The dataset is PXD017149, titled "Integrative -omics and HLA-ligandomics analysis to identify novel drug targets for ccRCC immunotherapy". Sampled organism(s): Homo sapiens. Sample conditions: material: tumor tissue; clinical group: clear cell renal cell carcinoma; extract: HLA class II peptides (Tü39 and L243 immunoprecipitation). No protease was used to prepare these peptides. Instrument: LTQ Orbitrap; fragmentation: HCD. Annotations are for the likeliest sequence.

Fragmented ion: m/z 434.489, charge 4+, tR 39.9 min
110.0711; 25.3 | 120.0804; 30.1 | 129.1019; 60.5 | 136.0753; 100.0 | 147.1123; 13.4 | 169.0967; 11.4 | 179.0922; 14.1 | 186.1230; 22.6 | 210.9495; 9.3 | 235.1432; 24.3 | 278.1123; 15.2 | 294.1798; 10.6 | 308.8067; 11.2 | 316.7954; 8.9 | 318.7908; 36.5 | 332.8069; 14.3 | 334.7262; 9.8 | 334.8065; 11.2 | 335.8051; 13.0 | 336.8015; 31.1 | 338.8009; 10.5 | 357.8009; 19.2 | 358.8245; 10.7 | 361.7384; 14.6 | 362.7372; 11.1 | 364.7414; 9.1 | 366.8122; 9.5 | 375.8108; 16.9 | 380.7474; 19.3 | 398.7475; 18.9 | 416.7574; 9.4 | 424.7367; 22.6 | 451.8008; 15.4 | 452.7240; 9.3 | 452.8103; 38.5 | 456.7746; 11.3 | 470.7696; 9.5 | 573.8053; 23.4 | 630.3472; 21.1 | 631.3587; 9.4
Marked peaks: y1 +K (147.11), y2 +F (294.18), y9²⁺ (573.81), y10²⁺ +L (630.35), y1-H2O (129.10), a2 (235.14), imm F (120.08), imm Y (136.08)
Likeliest peptide: VYNVLYYRNGKAFK
Confidence: 90%
Mods: none
Chemical formula: C83H123N21O20
Monoisotopic mass: 1733.9253 Da
Share of listed intensity explained: 36%